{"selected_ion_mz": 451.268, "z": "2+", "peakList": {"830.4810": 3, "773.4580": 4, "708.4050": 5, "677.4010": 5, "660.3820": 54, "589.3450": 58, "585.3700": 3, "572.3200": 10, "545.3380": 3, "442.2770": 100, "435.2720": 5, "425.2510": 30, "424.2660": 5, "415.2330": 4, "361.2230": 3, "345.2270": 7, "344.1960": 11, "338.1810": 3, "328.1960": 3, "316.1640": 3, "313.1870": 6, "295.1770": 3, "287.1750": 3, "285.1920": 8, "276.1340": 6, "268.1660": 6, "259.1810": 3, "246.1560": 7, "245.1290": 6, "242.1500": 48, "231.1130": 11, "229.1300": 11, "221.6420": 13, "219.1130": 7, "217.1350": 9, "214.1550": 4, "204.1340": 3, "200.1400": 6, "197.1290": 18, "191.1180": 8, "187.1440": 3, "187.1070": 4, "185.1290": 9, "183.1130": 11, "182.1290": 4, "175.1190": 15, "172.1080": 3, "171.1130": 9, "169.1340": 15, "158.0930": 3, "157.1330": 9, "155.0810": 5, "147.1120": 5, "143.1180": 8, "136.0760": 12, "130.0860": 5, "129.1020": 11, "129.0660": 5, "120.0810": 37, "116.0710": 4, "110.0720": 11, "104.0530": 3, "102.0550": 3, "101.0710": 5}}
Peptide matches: {"AGLAFPVGR(+14.02)": "unlikely"}
Labelled peaks: 246.16: y2+ | 345.23: y3+ | 442.28: y4+ | 221.64: y4++ | 589.35: y5+ | 295.18: y5++ | 660.38: y6+ | 830.48: y8+ | 129.07: b2+ | 242.15: b3+ | 313.19: b4+ | 172.11: y1-NH3+ | 229.13: y2-NH3+ | 328.20: y3-NH3+ | 424.27: y4-H2O+ | 425.25: y4-NH3+ | 572.32: y5-NH3+ | 101.07: a2+ | 214.16: a3+ | 285.19: a4+ | 143.12: int GL-CO | 157.13: int LA-CO | 169.13: int PV-CO | 171.11: int GL | 185.13: int LA | 191.12: int AF-CO | 197.13: int PV | 217.14: int FP-CO | 219.11: int AF | 245.13: int FP | 316.16: int AFP | 344.20: int FPV | 415.23: int AFPV | 120.08: imm F

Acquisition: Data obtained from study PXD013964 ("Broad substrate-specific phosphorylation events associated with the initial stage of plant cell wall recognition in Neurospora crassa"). The sample derives from Neurospora crassa. Sample details: strain: FGSC 2489; genotype: wild type; medium: Vogel's salts, pre-grown on 2% sucrose; treatment: glucomannodextrins; dose: 2 mM; time: 2 minute. enzyme=trypsin. Instrument of acquisition: Q Exactive.